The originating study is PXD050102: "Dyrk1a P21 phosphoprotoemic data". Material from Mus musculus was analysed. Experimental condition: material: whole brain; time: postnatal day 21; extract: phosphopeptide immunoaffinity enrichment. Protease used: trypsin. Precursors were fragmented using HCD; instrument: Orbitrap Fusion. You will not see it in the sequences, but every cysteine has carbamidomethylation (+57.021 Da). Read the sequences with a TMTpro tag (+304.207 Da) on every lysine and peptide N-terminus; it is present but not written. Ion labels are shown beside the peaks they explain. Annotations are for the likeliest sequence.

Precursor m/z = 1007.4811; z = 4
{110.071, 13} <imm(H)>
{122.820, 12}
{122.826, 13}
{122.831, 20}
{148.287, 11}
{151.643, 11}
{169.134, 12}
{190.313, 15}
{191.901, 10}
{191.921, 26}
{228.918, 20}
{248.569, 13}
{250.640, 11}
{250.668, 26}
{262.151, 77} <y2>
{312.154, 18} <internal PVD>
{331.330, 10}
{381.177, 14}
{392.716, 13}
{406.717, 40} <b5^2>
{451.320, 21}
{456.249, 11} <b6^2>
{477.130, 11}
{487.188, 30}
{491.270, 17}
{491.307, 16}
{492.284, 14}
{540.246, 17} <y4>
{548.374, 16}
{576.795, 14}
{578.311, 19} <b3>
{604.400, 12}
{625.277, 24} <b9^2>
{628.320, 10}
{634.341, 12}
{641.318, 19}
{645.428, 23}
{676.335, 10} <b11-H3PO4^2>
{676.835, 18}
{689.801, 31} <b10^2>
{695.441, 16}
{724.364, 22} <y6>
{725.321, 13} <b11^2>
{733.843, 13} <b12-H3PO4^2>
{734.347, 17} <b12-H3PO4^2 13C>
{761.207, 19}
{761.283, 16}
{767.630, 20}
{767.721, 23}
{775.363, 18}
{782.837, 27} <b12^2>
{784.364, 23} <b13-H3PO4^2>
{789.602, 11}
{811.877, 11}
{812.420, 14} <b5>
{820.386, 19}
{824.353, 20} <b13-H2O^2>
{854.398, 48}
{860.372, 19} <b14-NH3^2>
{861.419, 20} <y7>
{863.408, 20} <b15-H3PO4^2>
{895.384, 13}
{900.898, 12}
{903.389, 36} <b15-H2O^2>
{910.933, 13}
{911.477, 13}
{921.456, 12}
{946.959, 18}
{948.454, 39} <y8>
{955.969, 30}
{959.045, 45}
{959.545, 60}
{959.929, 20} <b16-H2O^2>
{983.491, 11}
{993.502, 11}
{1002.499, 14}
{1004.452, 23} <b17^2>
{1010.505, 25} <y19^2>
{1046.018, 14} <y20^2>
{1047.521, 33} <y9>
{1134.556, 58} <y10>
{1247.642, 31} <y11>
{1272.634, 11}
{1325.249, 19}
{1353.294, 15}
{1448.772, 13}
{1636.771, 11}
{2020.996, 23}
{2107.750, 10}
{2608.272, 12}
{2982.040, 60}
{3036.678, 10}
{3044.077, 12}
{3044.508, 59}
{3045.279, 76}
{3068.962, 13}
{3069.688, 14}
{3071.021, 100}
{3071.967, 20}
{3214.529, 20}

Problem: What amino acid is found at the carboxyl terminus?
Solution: R = arginine.

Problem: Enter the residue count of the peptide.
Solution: 36 residues long.

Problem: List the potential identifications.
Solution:
* ADSPHVS(ph)GNEADTASLAPVDSSSSLLSVSHALYDSR: 99%

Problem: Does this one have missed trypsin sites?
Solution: None.

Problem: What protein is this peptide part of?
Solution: GATOR2 complex protein WDR24 (Wdr24, Q8CFJ9), residues 592 to 627.

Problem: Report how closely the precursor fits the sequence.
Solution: m/z (calc) = 1007.4777; error = +3.4 ppm.